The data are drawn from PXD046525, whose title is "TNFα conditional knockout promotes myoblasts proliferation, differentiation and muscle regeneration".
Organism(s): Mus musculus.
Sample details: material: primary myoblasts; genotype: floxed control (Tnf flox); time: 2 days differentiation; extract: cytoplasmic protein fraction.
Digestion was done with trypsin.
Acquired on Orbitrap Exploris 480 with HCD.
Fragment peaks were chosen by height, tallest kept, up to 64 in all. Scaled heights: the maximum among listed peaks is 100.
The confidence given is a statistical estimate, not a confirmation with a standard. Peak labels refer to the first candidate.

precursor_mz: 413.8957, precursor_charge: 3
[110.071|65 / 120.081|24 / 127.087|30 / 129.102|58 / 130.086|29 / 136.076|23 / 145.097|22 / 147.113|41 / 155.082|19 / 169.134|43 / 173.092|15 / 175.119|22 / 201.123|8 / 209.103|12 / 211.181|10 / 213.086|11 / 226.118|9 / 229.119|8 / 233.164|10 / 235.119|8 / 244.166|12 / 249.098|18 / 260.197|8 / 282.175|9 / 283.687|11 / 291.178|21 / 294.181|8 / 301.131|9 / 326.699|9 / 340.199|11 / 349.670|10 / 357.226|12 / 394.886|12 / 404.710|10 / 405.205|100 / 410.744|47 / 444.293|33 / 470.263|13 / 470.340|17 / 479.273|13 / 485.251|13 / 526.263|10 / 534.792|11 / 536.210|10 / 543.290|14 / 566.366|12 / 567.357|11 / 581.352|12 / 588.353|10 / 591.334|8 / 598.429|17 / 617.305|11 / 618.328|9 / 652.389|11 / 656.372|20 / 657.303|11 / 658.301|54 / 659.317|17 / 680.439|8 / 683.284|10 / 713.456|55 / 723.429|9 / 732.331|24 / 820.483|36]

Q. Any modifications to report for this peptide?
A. No, none.

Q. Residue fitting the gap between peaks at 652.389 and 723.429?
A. They sit 71.040 apart, and that matches alanine (A) (residue mass 71.037).

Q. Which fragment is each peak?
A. 110.071 (imm. H) | 127.087 (a2) | 155.082 (b2) | 175.119 (y1) | 291.178 (y5++) | 326.699 (y6++) | 394.886 (y11+++) | 410.744 (y8++) | 444.293 (y4) | 479.273 (y9++) | 534.792 (y10-NH3++) | 581.352 (y5) | 652.389 (y6) | 723.429 (y7) | 820.483 (y8)

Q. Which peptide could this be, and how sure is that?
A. GPQHPAAHGVLR [99%]